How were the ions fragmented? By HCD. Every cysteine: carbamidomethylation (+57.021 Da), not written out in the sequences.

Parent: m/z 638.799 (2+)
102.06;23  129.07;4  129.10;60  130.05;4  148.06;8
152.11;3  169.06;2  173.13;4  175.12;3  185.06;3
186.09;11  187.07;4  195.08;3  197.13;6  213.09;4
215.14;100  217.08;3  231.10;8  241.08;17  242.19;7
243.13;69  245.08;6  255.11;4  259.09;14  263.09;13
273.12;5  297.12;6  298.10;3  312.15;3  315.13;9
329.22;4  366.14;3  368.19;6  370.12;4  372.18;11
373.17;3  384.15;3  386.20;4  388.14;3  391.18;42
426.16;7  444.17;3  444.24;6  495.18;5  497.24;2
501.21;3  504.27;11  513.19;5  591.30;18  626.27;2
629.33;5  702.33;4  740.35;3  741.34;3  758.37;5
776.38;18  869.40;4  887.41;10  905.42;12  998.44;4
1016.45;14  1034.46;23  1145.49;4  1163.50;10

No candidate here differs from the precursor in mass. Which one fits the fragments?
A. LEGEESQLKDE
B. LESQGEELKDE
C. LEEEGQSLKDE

C

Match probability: 99%
Labelled peaks: 102.06 -> immonium E | 130.05 -> y1-18 | 148.06 -> y1 | 169.06 -> int. EG-18 | 186.09 -> int. GQ | 187.07 -> int. EG | 215.14 -> a2 | 231.10 -> int. EE-28 | 241.08 -> int. EE-18 | 242.19 -> int. LK | 243.13 -> b2 | 245.08 -> y2-18 | 255.11 -> int. GQS-18 | 259.09 -> int. EE | 263.09 -> y2 | 273.12 -> int. GQS | 297.12 -> int. EGQ-18 | 315.13 -> int. EGQ | 329.22 -> int. SLK | 370.12 -> int. EEE-18 | 372.18 -> b3 | 373.17 -> y3-18 | 386.20 -> int. GQSL | 388.14 -> int. EEE | 391.18 -> y3 | 444.17 -> int. EEGQ | 444.24 -> int. SLKD | 501.21 -> b4 | 504.27 -> y4 | 591.30 -> y5 | 702.33 -> y6-17 | 758.37 -> y7-18 | 776.38 -> y7 | 887.41 -> y8-18 | 905.42 -> y8 | 1016.45 -> y9-18 | 1034.46 -> y9 | 1145.49 -> y10-18 | 1163.50 -> y10